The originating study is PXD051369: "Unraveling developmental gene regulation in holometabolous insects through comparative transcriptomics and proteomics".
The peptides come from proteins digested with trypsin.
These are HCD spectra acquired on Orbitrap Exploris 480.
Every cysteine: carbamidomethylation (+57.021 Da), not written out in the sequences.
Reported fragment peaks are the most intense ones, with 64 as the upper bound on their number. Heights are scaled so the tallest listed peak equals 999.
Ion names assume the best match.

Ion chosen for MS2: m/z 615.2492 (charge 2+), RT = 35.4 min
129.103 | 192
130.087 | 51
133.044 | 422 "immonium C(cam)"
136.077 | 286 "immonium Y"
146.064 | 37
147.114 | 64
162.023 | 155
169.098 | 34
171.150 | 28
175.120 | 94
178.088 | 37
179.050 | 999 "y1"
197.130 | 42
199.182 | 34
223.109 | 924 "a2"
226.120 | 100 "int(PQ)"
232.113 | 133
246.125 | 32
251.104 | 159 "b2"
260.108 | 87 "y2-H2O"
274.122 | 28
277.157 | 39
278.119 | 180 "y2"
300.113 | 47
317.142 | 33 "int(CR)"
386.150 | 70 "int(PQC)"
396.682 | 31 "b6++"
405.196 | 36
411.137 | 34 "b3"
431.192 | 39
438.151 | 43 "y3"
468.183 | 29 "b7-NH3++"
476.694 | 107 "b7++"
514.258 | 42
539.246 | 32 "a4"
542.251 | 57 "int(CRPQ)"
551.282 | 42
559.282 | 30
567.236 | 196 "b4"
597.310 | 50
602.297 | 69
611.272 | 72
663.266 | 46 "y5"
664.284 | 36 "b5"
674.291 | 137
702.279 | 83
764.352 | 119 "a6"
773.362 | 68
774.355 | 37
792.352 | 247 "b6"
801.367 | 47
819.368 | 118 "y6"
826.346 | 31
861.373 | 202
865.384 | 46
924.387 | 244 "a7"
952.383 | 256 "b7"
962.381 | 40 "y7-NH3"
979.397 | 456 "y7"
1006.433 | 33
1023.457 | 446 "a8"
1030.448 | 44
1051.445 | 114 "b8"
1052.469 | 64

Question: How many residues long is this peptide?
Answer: Residues: 9.

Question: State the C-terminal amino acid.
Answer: Cysteine, symbol C.

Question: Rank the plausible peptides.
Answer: SYCRPQCVC [99%]

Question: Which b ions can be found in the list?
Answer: b2, b3, b4, b5, b6, b7 and b8.

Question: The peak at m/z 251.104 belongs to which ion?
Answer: That's b2 at m/z 251.104, in other words the first 2 residues (SY), charge 1+.